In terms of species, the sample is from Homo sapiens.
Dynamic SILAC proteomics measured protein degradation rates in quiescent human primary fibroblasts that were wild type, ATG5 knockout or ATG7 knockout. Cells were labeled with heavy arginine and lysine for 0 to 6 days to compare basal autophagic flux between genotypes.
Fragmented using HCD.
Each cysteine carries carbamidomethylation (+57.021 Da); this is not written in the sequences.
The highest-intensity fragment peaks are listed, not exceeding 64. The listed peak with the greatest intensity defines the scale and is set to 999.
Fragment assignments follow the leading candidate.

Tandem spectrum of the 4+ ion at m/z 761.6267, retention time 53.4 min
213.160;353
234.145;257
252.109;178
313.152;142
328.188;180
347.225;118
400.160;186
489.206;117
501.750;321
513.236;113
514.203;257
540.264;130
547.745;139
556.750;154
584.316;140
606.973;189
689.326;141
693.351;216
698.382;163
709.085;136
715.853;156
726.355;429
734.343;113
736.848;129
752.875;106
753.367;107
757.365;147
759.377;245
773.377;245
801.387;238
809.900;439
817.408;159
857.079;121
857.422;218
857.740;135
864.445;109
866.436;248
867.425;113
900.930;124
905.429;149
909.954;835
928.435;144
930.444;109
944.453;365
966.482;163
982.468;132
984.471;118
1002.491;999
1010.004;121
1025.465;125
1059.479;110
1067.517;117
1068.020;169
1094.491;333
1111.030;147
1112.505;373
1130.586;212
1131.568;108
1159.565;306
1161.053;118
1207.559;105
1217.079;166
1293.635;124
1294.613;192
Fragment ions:
y(2) +SK: 234.145
y(3) +L: 347.225
y(6) +CSV: 693.351
y(8) +PD: 905.429
y(9) +P: 1002.491
y(9)++: 501.750
y(10) +K: 1130.586
y(11) +Y: 1293.635
y(12)++ +H: 715.853
y(13)++ +S: 759.377
y(14)++ +T: 809.900
y(14)+++: 540.264
y(15)++ +I: 866.436
y(16)++ +S: 909.954
y(16)+++: 606.973
y(17)++ +I: 966.482
y(18)++ +S: 1010.004
y(19)++ +D: 1067.517
y(20)++ +S: 1111.030
y(21)++ +P: 1159.565
y(21)+++: 773.377
y(23)+++ +HN: 857.079
y(25)+++ +DF: 944.453
b(2) +VI: 213.160
b(3) +D: 328.188
b(6) +FHN: 726.355
b(9) +PSD: 1025.465
b(9)++: 513.236
b(10) +S: 1112.505
b(10)++: 556.750
y(9)-H2O: 984.471
y(14)-NH3++: 801.387
y(15)-H2O++: 857.422
b(10)-H2O: 1094.491
b(10)-H2O++: 547.745
b(11)-H2O: 1207.559
b(12)-H2O: 1294.613
b(16)-NH3++: 867.425
parent-NH3++++: 757.365
int HN: 252.109
int DFH: 400.160
int TSHY: 489.206
int DFHN: 514.203
y(19)++ 13C: 1068.020
Top candidate: VIDFHNPSDSISITSHYKPPDCSVLSK
Match confidence: high
Alternative assignments: none close
Intensity explained: 80%
Source protein: Peptidyl-prolyl cis-trans isomerase FKBP9 (FKBP9, O95302)
Organism: Homo sapiens
Neutral mass: 3042.478 Da